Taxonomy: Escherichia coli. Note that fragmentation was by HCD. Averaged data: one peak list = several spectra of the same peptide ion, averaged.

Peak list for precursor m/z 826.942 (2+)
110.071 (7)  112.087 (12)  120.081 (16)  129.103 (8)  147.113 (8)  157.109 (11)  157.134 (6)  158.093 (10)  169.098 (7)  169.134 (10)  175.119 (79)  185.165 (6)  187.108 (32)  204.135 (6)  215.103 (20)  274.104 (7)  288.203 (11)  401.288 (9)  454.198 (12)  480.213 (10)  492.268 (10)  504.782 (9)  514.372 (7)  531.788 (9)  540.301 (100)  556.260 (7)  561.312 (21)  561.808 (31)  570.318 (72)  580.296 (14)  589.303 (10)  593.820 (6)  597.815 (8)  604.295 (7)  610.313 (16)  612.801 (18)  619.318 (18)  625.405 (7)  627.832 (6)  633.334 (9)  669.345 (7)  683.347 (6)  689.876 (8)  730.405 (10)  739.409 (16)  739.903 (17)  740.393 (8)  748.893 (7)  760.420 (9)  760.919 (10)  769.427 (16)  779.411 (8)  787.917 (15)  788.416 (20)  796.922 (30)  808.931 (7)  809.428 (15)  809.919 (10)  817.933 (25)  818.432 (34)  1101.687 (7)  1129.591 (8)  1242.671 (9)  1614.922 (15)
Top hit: DVIADAFLQQILLR + a potassium ion in place of a proton (+37.956 Da) (site open), high, 99%
Explained peaks: imm R-NH3 = 112.087; imm F = 120.081; y1-H2O = 157.109; y1-NH3 = 158.093; y1 = 175.119; a2 = 187.108; b2 = 215.103; y2 = 288.203; y3 = 401.288; y4 = 514.372; y10-NH3(2+) = 619.318; y5-NH3 = 625.405; y10(2+) = 627.832; y13-H2O(2+) = 760.420; y13-NH3(2+) = 760.919; y13(2+) = 769.427; precursor-H2O(2+) = 817.933; precursor-NH3(2+) = 818.432; y9 = 1101.687